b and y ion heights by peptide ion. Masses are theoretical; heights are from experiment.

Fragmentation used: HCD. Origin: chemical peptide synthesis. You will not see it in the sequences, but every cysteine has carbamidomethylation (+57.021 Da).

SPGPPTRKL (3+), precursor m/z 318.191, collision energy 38
(132.102,2) "y1"
(185.092,4) "b2"
(242.114,2) "b3"
(260.197,5) "y2"
(307.703,6) "y5(2+)"
(356.229,4) "y6(2+)"
(416.298,4) "y3"
(517.346,13) "y4"
(614.398,100) "y5"
(711.451,4) "y6"
(768.473,9) "y7"

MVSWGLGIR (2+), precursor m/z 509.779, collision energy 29
(175.119,3) "y1"
(231.116,22) "b2"
(318.148,8) "b3"
(345.224,5) "y3"
(351.208,2) "y6(2+)"
(394.724,1) "y7(2+)"
(458.309,3) "y4"
(515.330,30) "y5"
(701.409,16) "y6"
(788.441,100) "y7"
(887.510,11) "y8"

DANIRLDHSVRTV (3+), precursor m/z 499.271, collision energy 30
(110.071,46) "imm(H)"
(187.071,20) "b2"
(301.114,8) "b3"
(349.701,24) "y6(2+)"
(375.235,6) "y3"
(407.214,5) "y7(2+)"
(463.756,3) "y8(2+)"
(468.238,32) "b8(2+)"
(474.303,20) "y4"
(511.754,6) "b9(2+)"
(541.807,22) "y9(2+)"
(561.336,63) "y5"
(570.299,6) "b5"
(598.349,32) "y10(2+)"
(639.339,3) "b11(2+)"
(655.370,100) "y11(2+)"
(683.383,6) "b6"
(690.889,9) "y12(2+)"
(698.394,16) "y6"
(798.410,36) "b7"
(926.505,3) "y8"

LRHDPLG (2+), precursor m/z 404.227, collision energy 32
(189.123,3) "y2"
(261.643,45) "b4(2+)"
(270.192,8) "b2"
(286.176,9) "y3"
(310.169,29) "b5(2+)"
(366.711,2) "b6(2+)"
(407.251,9) "b3"
(522.278,100) "b4"
(619.331,25) "b5"

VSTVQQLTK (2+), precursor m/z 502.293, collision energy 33
(147.113,20) "y1"
(187.108,31) "b2"
(248.160,30) "y2"
(288.155,5) "b3"
(309.184,3) "y5(2+)"
(358.719,5) "y6(2+)"
(361.245,26) "y3"
(387.224,2) "b4"
(409.243,2) "y7(2+)"
(489.303,34) "y4"
(617.362,83) "y5"
(716.430,64) "y6"
(817.478,77) "y7"
(904.510,100) "y8"

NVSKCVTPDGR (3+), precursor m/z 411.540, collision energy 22
(175.119,1) "y1"
(214.119,17) "b2"
(222.614,28) "y4(2+)"
(232.140,16) "y2"
(273.138,4) "y5(2+)"
(344.676,2) "b6(2+)"
(347.167,7) "y3"
(395.200,14) "b7(2+)"
(444.220,100) "y4"
(466.735,3) "y8(2+)"
(501.240,4) "b9(2+)"
(510.251,63) "y9(2+)"
(545.268,9) "y5"
(559.785,5) "y10(2+)"
(589.276,4) "b5"
(644.336,4) "y6"
(688.345,9) "b6"
(789.392,4) "b7"
(804.367,8) "y7"

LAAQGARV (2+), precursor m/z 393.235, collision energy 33
(185.128,47) "b2"
(256.166,4) "b3"
(274.187,3) "y2"
(345.224,2) "y3"
(402.246,53) "y4"
(512.283,2) "b6"
(530.305,37) "y5"
(601.342,100) "y6"
(672.379,66) "y7"